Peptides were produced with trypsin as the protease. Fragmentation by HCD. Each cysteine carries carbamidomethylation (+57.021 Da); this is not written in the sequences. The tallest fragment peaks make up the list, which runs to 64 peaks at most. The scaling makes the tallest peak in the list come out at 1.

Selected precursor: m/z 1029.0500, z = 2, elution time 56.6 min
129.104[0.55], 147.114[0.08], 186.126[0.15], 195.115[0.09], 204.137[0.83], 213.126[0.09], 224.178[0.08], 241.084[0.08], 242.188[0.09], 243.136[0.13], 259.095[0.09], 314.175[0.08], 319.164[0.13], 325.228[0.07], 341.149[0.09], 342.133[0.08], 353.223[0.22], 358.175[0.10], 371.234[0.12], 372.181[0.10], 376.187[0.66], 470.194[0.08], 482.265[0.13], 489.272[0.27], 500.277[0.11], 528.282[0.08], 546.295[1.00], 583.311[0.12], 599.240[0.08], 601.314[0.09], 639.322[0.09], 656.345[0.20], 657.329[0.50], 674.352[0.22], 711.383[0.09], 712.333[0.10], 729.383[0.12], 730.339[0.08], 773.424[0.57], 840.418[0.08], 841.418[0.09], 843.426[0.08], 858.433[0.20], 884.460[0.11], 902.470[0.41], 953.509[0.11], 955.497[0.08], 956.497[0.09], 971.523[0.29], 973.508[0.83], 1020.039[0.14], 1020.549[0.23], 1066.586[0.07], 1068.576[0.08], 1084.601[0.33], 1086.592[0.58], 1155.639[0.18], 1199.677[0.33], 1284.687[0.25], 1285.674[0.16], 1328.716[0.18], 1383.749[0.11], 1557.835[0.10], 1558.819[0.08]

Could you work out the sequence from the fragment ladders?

Precursor (2+) at m/z 1029.0500: neutral mass 2056.085 Da.

y-ion ladder, read starting at the C-terminus, from H2O plus a proton (19.018):
y1 147.114: +128.096 = K
y2 204.137: +57.023 = G
y3 319.164: +115.027 = D
y4 376.187: +57.023 = G
y5 489.272: +113.085 = L/I
y6 546.295: +57.023 = G
y7 674.352: +128.057 = Q
y8 773.424: +99.072 = V
y9 902.470: +129.046 = E
y10 973.508: +71.038 = A
y11 1086.592: +113.084 = L/I
y12 1199.677: +113.085 = L/I
y13 1328.716: +129.039 = E
y15 1557.835: +229.119 = a gap consistent with Q + T
The whole peptide (MH+) lies 499.26 above the last y ion, matching a gap of unknown composition

b ladder (N-terminus first), start = proton (1.007):
b2 242.188: +241.181 = a gap consistent with K + L/I
b3 371.234: +129.046 = E
b4 500.277: +129.043 = E
b6 729.383: +229.106 = a gap consistent with Q + T
b7 858.433: +129.050 = E
b8 971.523: +113.090 = L/I
b9 1084.601: +113.078 = L/I
b10 1155.639: +71.038 = A
b11 1284.687: +129.048 = E
b12 1383.749: +99.062 = V

These singly charged ions give only part of the sequence: [241.181 Da]EE[229.106 Da]ELLAEVQGLGDGK. Any L could be I.

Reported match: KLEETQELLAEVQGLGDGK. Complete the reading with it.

KL weighs 241.179, for the gap of 241.181.
TQ weighs 229.106, for the gap of 229.106.
Total: 2056.069 Da calculated, 2056.085 Da from the precursor.

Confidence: 99%
Peak identities: 546.30 is y6 | 204.14 is y2 | 973.51 is y10 | 376.19 is y4 | 1086.59 is y11 | 773.42 is y8 | 129.10 is y1-H2O | 657.33 is y7-NH3 | 902.47 is y9 | 1084.60 is b9 | 1199.68 is y12 | 971.52 is b8 | 489.27 is y5 | 1284.69 is b11 | 1020.55 is p-NH3^2 | 674.35 is y7 | 353.22 is b3-H2O | 858.43 is b7 | 656.35 is y7-H2O | 1328.72 is y13 | 1155.64 is b10 | 186.13 is y2-H2O | 1020.04 is p-H2O^2 | 319.16 is y3 | 243.14 is int. LE | 482.27 is b4-H2O | 371.23 is b3 | 729.38 is b6 | 583.31 is b5-H2O | 500.28 is b4 | 953.51 is b8-H2O | 1383.75 is b12 | 884.46 is y9-H2O | 358.18 is y4-H2O | 372.18 is int. LEE | 1557.84 is y15 | 711.38 is b6-H2O | 242.19 is b2 | 956.50 is y18-NH3^2 | 259.10 is int. EE | 955.50 is y10-H2O | 147.11 is y1 | 1068.58 is y11-H2O | 528.28 is y6-H2O | 224.18 is b2-H2O | 840.42 is b7-H2O | 241.08 is int. EE-H2O | 314.18 is int. LAE | 1066.59 is b9-H2O